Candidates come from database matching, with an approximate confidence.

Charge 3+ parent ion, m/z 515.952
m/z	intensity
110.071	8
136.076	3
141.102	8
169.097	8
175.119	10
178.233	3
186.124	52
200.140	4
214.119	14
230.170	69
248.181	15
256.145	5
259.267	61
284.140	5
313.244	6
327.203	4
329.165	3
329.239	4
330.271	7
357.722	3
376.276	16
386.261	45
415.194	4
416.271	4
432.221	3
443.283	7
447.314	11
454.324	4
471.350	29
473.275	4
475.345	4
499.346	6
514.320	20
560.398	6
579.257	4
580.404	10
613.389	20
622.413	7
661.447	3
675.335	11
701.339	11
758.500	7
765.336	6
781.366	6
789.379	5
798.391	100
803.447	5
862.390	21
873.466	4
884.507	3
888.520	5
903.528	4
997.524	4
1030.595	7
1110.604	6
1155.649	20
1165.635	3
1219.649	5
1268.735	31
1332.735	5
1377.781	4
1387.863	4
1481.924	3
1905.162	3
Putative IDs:
#1 NVLK[TMT6plex]PWM[Oxidation]QER, 95%
Bond coverage: 7 of 9
Protein: Uncharacterized protein YtfP (ytfP, Q795R8)
Position in protein: 300-309
Ion assignments: [(175.119, "y1"), (186.124, "a2"), (214.119, "b2"), (230.170, "cleaved tag"), (327.203, "b3"), (415.194, "y3-NH3"), (432.221, "y3"), (579.257, "y4"), (701.339, "y5-CH4SO"), (765.336, "y5"), (798.391, "y6-CH4SO"), (862.390, "y6"), (1155.649, "y7-CH4SO"), (1219.649, "y7"), (1268.735, "y8-CH4SO"), (1332.735, "y8")]

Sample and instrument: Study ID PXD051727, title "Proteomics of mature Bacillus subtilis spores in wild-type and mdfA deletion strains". This sample is of Bacillus subtilis PY79 origin. Experimental condition: strain: PY79; material: mature spores; extract: high pH reversed-phase peptide fraction; fraction: 5. Protease used: trypsin. Data were collected on Orbitrap Fusion.